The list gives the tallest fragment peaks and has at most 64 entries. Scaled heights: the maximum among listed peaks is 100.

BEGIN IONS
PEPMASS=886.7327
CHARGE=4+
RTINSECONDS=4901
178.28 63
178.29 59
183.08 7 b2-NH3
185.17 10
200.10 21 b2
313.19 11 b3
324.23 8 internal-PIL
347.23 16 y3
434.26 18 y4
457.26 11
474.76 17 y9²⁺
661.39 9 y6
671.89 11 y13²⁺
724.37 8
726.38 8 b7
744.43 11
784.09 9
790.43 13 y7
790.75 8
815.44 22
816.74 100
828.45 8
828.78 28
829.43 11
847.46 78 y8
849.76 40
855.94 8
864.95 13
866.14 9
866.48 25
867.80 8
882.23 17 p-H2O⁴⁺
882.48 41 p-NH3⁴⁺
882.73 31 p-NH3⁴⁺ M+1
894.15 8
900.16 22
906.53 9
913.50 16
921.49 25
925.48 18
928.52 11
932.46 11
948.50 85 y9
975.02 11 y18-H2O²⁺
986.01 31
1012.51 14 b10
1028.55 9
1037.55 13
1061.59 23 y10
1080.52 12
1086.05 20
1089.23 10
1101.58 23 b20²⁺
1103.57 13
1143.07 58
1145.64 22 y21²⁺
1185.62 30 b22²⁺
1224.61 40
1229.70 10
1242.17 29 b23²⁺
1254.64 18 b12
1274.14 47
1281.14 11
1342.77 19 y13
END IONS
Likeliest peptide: AQLADNLQSALEPILADKYFPALLTGEQVSSLK
Confidence: probable
Modifications: none
Share of listed intensity explained: 41%
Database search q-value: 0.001
Protein's organism: Escherichia coli
Cleavage: one end was not made by the enzyme

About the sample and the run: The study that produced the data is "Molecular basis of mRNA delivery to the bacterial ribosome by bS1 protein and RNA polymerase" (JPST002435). The biological source of the sample is Escherichia coli. Sample conditions: fraction: peptide SEC fraction 5. Protease used: trypsin. Mass spectrometer Orbitrap Fusion Lumos, fragmentation HCD.